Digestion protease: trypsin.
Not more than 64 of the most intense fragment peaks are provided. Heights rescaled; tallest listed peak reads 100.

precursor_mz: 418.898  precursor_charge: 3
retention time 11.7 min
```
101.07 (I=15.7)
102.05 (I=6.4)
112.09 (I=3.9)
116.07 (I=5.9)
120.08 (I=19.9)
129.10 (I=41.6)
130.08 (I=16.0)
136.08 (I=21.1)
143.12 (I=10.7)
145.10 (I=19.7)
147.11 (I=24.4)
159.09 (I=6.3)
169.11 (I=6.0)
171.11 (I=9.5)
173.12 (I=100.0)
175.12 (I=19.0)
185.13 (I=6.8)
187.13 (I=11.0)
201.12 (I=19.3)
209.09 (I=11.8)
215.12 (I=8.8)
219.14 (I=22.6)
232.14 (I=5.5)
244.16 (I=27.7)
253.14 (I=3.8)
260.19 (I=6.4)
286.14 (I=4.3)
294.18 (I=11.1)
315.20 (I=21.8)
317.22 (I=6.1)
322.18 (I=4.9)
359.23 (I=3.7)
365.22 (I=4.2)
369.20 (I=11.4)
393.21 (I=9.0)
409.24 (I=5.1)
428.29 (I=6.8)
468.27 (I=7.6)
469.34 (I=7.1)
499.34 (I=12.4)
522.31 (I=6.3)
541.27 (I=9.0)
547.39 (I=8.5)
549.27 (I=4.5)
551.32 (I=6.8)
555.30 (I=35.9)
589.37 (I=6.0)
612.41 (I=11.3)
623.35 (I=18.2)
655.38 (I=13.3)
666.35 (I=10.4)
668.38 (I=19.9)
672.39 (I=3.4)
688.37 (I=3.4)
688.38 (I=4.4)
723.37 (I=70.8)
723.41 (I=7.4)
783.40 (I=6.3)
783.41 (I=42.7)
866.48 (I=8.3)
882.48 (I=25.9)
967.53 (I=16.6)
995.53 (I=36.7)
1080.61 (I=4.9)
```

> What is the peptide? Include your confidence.
TVTAVDISVHGR
Estimated probability: 99%

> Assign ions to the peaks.
y2 232.14
y3 369.20
y4 468.27
y5 555.30
y6 668.38
y7 783.41
y8 882.48
b2 201.12
imm(R-NH3) 112.09

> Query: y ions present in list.
y2, y3, y4, y5, y6, y7 and y8.